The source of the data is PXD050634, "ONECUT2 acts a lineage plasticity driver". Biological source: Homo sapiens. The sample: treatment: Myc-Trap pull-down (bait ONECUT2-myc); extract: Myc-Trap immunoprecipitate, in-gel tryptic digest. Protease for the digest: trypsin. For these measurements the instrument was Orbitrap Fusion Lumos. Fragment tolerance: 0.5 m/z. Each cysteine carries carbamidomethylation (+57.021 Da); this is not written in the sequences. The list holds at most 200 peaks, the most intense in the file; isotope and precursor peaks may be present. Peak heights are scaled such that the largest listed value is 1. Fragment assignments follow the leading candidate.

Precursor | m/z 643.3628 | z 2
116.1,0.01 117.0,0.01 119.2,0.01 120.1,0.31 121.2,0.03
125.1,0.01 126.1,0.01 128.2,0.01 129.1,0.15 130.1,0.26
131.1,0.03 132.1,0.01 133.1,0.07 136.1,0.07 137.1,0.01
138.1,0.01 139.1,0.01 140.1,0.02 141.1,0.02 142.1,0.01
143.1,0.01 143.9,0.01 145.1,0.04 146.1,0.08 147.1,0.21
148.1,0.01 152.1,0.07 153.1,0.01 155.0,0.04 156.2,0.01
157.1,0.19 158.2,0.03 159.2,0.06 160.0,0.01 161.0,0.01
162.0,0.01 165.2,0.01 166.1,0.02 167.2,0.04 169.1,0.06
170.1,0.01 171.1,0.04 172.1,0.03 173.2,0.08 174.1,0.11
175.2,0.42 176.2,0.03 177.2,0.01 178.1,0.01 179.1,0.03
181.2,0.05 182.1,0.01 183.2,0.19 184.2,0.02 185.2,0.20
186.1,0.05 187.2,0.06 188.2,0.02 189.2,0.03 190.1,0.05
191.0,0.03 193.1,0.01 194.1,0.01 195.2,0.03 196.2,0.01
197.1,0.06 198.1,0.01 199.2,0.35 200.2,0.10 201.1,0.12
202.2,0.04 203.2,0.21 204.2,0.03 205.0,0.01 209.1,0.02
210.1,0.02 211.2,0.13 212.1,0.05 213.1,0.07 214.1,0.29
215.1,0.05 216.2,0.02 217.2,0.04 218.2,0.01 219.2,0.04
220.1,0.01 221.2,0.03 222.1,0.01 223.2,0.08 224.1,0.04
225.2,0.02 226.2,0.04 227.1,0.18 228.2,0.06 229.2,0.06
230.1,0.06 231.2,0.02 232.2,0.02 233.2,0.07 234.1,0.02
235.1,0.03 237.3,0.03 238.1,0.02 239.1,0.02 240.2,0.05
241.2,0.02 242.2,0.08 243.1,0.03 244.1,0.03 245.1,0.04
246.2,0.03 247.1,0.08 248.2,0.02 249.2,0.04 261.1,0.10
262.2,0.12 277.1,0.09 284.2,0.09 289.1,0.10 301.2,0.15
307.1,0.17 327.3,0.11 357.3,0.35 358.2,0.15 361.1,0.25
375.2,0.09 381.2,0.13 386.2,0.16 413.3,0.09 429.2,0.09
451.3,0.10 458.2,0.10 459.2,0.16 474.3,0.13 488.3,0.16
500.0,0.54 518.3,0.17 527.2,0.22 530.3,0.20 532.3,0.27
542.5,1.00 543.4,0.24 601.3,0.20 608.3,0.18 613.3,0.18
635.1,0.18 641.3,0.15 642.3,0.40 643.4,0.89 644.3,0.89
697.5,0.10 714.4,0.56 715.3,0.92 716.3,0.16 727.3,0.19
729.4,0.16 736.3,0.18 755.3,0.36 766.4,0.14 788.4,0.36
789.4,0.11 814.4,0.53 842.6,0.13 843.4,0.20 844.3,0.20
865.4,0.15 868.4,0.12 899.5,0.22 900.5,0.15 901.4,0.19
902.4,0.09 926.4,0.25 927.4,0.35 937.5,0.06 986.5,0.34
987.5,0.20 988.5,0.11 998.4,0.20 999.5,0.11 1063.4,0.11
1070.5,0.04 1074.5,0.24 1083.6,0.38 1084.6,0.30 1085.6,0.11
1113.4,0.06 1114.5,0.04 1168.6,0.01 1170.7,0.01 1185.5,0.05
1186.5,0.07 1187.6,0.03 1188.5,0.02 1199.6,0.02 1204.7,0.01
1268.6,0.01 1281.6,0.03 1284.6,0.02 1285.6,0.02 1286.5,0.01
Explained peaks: 147.1 y1 +K, 357.3 y3 +PL, 488.3 y4 +M, 601.3 y5 +I, 729.4 y6 +Q, 842.6 y7 +L, 899.5 y8 +G, 986.5 y9 +S, 1083.6 y10 +P, 542.5 y10++, 203.2 b2 +TT, 129.1 y1-H2O, 130.1 y1-NH3, 242.2 y2-H2O, 185.2 b2-H2O, 175.2 a2, 900.5 y8 iso1, 987.5 y9 iso1, 1084.6 y10 iso1
Possible peptides:
1. TTPSGLQIMPLK | 0.99
Monoisotopic mass: 1284.7112 Da; Bond coverage: 9 of 11; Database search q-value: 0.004; Source protein: Chromodomain Y-like protein 2 (CDYL2, Q8N8U2); Position in protein: 139-150; Precursor neutral mass: 1284.711 Da; Stretches of unproven order: P10-L11